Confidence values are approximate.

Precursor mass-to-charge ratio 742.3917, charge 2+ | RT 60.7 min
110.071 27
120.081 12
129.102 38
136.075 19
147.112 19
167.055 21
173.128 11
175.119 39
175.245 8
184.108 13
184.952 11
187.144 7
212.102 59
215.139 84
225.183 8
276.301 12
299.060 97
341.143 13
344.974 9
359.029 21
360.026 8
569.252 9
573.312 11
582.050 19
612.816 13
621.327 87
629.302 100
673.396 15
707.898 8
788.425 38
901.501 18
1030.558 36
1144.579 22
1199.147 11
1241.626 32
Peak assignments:
ion	m/z
y1 +R	175.119
y5	673.396
y6 +D	788.425
y7 +L	901.501
y8 +E	1030.558
y9 +N	1144.579
y10 +P	1241.626
y10^2	621.327
y10-NH3^2	612.816
a2	215.139
internal PN-CO	184.108
internal PN	212.102
internal PNE	341.143
internal PNELD	569.252
Match: ELPNELDQLKER
Est. probability: 99%
Other candidates: none in contention
Mods: none
Formula: C63H106N18O23

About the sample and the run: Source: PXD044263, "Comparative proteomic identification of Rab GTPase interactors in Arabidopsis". The material is from Arabidopsis thaliana. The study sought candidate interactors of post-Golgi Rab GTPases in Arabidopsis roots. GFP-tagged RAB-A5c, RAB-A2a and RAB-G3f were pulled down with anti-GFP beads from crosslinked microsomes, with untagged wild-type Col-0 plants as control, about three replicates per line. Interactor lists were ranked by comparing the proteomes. Sample conditions: strain: Col-0; material: roots; treatment: naphthyl acetic acid; dose: 5 µM; time: 3 days after treatment (17 days growth); medium: 0.3x Murashige and Skoog, 1% sucrose, liquid; extract: anti-GFP co-immunoprecipitation of crosslinked microsomes. Proteolysis: trypsin. The instrument was Q Exactive.